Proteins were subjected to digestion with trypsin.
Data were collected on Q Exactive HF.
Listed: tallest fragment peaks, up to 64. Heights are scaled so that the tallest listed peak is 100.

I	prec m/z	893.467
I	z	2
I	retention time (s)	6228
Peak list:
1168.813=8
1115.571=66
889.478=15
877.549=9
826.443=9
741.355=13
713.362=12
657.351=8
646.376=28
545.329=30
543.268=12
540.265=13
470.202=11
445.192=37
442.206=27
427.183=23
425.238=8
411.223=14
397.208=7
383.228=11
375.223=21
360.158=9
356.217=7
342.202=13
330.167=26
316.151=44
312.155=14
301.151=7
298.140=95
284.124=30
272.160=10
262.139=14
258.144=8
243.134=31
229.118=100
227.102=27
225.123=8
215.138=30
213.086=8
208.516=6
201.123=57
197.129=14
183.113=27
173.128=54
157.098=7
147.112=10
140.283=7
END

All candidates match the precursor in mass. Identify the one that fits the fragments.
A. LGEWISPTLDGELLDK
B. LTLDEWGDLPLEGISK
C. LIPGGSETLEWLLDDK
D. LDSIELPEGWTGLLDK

Candidate D.

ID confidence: 99%
Fragment matches: b2 at 229.118; b3-H2O at 298.140; y10 at 1115.571; a2 at 201.123; b3 at 316.151; internal DSIE at 445.192; internal IE at 243.134; internal PEG at 284.124; internal IE-CO at 215.138; y5 at 545.329; y6 at 646.376; internal PE at 227.102; internal SIE at 330.167; y3 at 375.223; y8 at 889.478; internal SIE-H2O at 312.155; y2 at 262.139; b4-H2O at 411.223; b5-H2O at 540.265; internal LLD at 342.202; internal PEGW at 470.202; internal TGL at 272.160; y1 at 147.112; internal IE-H2O at 225.123; internal IEL at 356.217; internal LPEG at 397.208